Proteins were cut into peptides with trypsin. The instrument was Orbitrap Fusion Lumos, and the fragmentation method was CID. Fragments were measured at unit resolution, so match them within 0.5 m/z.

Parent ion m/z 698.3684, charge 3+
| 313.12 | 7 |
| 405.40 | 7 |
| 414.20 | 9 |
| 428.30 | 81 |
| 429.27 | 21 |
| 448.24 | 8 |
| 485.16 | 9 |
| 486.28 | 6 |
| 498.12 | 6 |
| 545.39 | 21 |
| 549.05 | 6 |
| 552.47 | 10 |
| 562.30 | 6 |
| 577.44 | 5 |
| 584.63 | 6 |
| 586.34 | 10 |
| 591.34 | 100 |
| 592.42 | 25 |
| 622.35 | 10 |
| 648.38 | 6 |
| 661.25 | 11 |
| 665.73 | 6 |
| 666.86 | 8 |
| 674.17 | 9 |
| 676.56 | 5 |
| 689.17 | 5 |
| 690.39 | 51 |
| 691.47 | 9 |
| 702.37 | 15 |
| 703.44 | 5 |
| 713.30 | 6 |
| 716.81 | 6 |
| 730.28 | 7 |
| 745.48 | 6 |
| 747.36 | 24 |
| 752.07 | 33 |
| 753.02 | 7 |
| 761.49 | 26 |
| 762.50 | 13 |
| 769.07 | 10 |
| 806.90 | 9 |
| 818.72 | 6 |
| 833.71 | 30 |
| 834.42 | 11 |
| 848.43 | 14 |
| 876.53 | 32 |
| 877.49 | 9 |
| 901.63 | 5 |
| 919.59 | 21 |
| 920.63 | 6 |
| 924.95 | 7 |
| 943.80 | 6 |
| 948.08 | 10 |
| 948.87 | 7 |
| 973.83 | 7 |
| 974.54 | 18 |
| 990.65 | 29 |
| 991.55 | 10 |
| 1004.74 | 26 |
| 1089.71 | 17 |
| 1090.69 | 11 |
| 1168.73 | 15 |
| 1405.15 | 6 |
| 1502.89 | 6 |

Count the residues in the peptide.
Peptide length = 20 residues.

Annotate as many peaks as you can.
y4 (428.30), y5 +Y (591.34), y6 +V (690.39), y7 +A (761.49), y8 +D (876.53), y9 +Q (1004.74), y10(2+) +V (552.47), y13(2+) +TAA (674.17), y18(2+) (948.08), b6 (648.38), b7 +V (747.36), b8 +T (848.43), b9 +A (919.59), b10 +A (990.65), b11 +V (1089.71), b11(2+) (545.39), b13(2+) +QD (666.86), b14(2+) +A (702.37), b15 +V (1502.89), b15(2+) (752.07), b16(2+) +Y (833.71), b7-NH3 (730.28), y4+i (429.27), y5+i (592.42), y6+i (691.47), y7+i (762.50), y8+i (877.49), b9+i (920.63), b10+i (991.55), b11+i (1090.69)

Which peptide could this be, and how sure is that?
VVNYGDVTAAVQDAVYPAIK, probability 99%

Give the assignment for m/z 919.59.
m/z 919.59, ion b9, the first 9 residues (VVNYGDVTA), charge 1+.

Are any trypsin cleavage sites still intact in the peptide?
Zero missed sites.